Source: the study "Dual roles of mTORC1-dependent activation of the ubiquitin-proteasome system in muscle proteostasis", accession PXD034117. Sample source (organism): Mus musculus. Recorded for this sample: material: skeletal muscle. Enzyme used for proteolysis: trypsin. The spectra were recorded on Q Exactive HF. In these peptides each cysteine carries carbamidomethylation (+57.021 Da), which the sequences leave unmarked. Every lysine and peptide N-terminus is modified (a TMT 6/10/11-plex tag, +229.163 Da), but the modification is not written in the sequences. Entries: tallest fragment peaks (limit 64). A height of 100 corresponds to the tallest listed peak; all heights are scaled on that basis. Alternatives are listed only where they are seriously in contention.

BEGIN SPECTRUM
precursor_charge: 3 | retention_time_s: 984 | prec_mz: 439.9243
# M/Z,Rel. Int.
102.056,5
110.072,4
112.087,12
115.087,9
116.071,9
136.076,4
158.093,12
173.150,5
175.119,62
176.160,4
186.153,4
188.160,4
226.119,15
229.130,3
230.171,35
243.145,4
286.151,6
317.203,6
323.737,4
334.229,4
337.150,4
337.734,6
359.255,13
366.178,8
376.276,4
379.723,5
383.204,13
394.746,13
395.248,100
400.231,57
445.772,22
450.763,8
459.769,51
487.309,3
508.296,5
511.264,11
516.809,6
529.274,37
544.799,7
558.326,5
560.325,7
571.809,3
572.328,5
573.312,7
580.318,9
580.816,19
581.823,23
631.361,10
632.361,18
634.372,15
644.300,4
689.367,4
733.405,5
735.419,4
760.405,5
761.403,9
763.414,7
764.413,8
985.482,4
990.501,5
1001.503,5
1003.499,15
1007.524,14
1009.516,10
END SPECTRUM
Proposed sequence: SKDEPQR
Probability correct: 0.99
Modified residues: only the fixed ones
Elemental formula: C50[13C]8H98N14[15N]2O18
Mass error: +4.3 ppm
Intensity explained: 56%
Cleavages seen: 6 of 6
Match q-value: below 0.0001
Protein match: CD9 antigen (Cd9, P40240)
Precursor neutral mass: 1316.751 Da
Assigned peaks: 395.25 -> b3++; 175.12 -> y1+; 400.23 -> y3+; 459.77 -> b4++; 529.27 -> y4+; 230.17 -> intact tag; 226.12 -> internal PQ; 383.20 -> y3-NH3+; 158.09 -> y1-NH3+; 112.09 -> imm. R-NH3; 511.26 -> y4-H2O+; 450.76 -> b4-H2O++; 337.73 -> b2++; 286.15 -> y2-NH3+; 317.20 -> b1+; 102.06 -> imm. E; 572.33 -> b6++; 508.30 -> b5++; 644.30 -> y5+